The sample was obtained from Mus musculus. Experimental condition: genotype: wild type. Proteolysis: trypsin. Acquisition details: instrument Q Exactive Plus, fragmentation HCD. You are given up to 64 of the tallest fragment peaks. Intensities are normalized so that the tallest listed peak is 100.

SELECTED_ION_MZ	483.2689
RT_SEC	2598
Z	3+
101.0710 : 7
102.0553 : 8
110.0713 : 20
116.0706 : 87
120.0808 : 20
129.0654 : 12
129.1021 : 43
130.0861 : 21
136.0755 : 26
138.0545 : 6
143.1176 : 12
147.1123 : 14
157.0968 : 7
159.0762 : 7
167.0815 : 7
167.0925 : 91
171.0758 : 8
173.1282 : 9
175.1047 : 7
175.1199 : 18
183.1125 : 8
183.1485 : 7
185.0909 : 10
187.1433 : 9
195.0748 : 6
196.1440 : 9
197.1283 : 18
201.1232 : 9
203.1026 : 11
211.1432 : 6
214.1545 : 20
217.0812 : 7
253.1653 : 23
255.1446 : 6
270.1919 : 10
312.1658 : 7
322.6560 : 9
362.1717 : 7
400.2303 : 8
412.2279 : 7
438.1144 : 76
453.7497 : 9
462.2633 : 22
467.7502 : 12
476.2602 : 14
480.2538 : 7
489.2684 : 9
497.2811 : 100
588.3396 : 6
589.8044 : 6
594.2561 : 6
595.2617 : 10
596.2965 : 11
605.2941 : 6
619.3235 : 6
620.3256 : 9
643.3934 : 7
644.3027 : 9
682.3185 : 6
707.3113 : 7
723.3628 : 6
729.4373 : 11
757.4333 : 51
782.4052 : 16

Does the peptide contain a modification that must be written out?
Yes, the peptide bears carbamidomethylation on H7.

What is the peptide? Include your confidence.
LRPLYNH[Carbamidomethyl]PAGPR, probability 90%

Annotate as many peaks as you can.
175.1199: y1
400.2303: y4
497.2811: y5
589.8044: y10²⁺
270.1919: b2
643.3934: b5
757.4333: b6
476.2602: b7²⁺
255.1446: y2-NH3
312.1658: y3-NH3
480.2538: y5-NH3
253.1653: b2-NH3
467.7502: b7-NH3²⁺
729.4373: a6
110.0713: imm(H)
136.0755: imm(Y)

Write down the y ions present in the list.
y1, y4, y5 and y10.

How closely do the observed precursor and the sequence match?
The expected m/z is 483.2687, making the error +0.3 ppm.

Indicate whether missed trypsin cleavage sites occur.
None were missed.

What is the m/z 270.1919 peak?
The signal at m/z 270.1919 is annotated b2: the first 2 residues (LR), charge 1+.